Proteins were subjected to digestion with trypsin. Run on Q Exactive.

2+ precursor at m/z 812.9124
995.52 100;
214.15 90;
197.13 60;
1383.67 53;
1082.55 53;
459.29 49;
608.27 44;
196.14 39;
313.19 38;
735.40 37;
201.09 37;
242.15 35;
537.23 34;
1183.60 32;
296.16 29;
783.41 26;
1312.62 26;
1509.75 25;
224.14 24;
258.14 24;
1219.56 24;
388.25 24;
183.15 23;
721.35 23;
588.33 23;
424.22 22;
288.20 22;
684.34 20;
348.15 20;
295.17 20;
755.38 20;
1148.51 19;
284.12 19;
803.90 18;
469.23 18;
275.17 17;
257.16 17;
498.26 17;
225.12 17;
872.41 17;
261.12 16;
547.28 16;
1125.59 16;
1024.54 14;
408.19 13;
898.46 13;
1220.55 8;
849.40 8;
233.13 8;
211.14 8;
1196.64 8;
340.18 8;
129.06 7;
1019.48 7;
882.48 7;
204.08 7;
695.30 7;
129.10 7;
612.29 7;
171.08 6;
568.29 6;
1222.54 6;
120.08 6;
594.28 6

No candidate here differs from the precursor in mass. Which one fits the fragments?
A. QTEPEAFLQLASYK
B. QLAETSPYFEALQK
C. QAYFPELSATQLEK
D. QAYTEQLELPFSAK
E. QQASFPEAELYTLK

B, QLAETSPYFEALQK. Tally of matched b and y ions: 0 for A, 14 for B, 1 for C, 0 for D and 0 for E.

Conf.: 99%
Annotation: y2 at 275.17 | y3 at 388.25 | y4 at 459.29 | y5 at 588.33 | y6 at 735.40 | y7 at 898.46 | y8 at 995.52 | y8²⁺ at 498.26 | y9 at 1082.55 | y10 at 1183.60 | y11 at 1312.62 | y12 at 1383.67 | b2 at 242.15 | b3 at 313.19 | y1-H2O at 129.10 | y2-H2O at 257.16 | y2-NH3 at 258.14 | b2-H2O at 224.14 | b2-NH3 at 225.12 | b3-H2O at 295.17 | b3-NH3 at 296.16 | b4-H2O at 424.22 | b6-H2O at 612.29 | b8-H2O at 872.41 | b9-H2O at 1019.48 | b10-H2O at 1148.51 | b11-H2O at 1219.56 | b11-NH3 at 1220.55 | a2 at 214.15 | p-H2O²⁺ at 803.90 | internal-AE at 201.09 | internal-PY-CO at 233.13 | internal-PY at 261.12 | internal-SPY at 348.15 | internal-PYF at 408.19 | internal-PYFE at 537.23 | internal-PYFEA at 608.27 | internal-PYFEAL at 721.35 | immonium F at 120.08